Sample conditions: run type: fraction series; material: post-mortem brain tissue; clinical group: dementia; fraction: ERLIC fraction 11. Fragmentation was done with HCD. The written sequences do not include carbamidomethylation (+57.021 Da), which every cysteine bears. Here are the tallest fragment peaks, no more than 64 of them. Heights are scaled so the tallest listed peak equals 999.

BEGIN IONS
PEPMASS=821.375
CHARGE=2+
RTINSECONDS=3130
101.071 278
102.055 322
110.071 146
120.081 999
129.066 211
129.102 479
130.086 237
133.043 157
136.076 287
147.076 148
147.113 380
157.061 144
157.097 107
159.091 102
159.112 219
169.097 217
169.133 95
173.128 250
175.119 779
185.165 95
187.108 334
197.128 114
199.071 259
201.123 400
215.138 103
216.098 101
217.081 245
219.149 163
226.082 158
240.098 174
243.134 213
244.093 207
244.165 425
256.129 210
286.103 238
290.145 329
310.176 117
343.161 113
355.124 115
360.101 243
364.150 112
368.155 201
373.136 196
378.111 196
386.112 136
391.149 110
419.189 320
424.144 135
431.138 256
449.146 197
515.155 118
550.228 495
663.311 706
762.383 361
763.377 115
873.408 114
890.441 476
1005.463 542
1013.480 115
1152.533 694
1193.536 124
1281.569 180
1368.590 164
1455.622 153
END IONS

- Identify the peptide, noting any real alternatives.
  #1 VSSSEFDQVLMEDR (almost certain, 99%)

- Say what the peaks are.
  imm(Q) (101.071) | imm(E) (102.055) | imm(F) (120.081) | a2 (159.112) | b2-H2O (169.097) | y1 (175.119) | b2 (187.108) | int. SE-H2O (199.071) | int. DQ-CO (216.098) | int. SE (217.081) | int. DQ (244.093) | b3-H2O (256.129) | y2 (290.145) | b4-H2O (343.161) | int. SEF (364.150) | y3 (419.189) | y4 (550.228) | y5 (663.311) | y6 (762.383) | y7-NH3 (873.408) | y7 (890.441) | y8 (1005.463) | y9 (1152.533) | y10 (1281.569) | y11 (1368.590) | y12 (1455.622)

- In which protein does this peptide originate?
  Guanine nucleotide-binding protein subunit alpha-13 (GNA13, Q14344), residues 247 to 260.

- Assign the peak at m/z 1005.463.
  The peak at m/z 1005.463 comes from y8, that is, the last 8 residues (DQVLMEDR), charge 1+.